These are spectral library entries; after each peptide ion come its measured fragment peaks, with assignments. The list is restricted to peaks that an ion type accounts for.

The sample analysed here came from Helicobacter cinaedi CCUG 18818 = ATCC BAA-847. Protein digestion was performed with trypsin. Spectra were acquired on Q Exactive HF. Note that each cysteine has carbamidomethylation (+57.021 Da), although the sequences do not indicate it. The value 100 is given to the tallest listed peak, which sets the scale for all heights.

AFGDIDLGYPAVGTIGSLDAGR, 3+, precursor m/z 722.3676
120.081 15 imm. F
136.076 13 imm. Y
141.102 6 int(PA-CO)
158.092 2 y1-NH3
169.097 15 int(PA)
175.119 7 y1
187.144 7 int(TI-CO)
191.118 19 a2
201.124 5 int(SL)
215.139 3 int(TI)
219.113 9 b2
229.118 6 int(DI)
240.135 5 int(VGT-H2O)
258.145 3 int(VGT)
268.165 7 int(PAV)
276.134 4 b3
286.140 8 int(GDI)
303.177 33 y3
320.124 6 int(FGD)
325.187 3 int(PAVG)
391.159 9 b4
401.169 5 int(GDID)
418.204 13 y4
476.249 3 a5
504.244 3 b5
514.262 3 y5-NH3
531.291 7 y5
598.324 5 y13-H2O²⁺
607.335 3 y13²⁺
618.320 20 y6
657.330 5 y7-H2O
658.319 4 y7-NH3
675.342 100 y7
732.354 2 b7
771.370 3 b8-H2O
788.426 21 y8
889.472 9 y9
924.447 3 a9
928.485 12 y10-H2O
934.433 5 b9-H2O
946.494 33 y10
952.441 16 b9
1027.547 4 y11-H2O
1045.566 9 y11
1098.593 3 y12-H2O
1116.590 4 y12
1120.531 7 b11
1195.643 13 y13-H2O
1213.656 7 y13
Chance of being right: 99%